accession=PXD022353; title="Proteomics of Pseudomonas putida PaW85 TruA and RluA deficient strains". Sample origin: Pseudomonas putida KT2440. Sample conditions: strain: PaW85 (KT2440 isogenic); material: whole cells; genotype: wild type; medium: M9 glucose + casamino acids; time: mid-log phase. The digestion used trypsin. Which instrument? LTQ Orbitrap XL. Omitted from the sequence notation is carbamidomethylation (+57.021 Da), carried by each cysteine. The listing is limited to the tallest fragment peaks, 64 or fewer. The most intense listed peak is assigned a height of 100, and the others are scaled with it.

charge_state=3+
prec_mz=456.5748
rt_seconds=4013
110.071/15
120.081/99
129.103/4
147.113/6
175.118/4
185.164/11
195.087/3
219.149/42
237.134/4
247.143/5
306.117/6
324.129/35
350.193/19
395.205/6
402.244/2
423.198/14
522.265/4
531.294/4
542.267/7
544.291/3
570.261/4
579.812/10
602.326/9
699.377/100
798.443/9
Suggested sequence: FVEGHVPAEQVR - 99%
Mods: none; Formula: C61H94N18O18; Precursor mass error: +2.4 ppm; Residues the ladder does not order: F1-V2, E3-H5, A8-E9, Q10-V11
Identified fragments:
  110.071 immonium H
  120.081 immonium F
  175.118 y1
  195.087 int GH
  219.149 a2
  237.134 int HV
  247.143 b2
  306.117 int EGH-H2O
  324.129 int EGH
  350.193 y6^2+
  402.244 y3
  423.198 int VEGH
  542.267 a5
  570.261 b5
  602.326 y5
  699.377 y6
  798.443 y7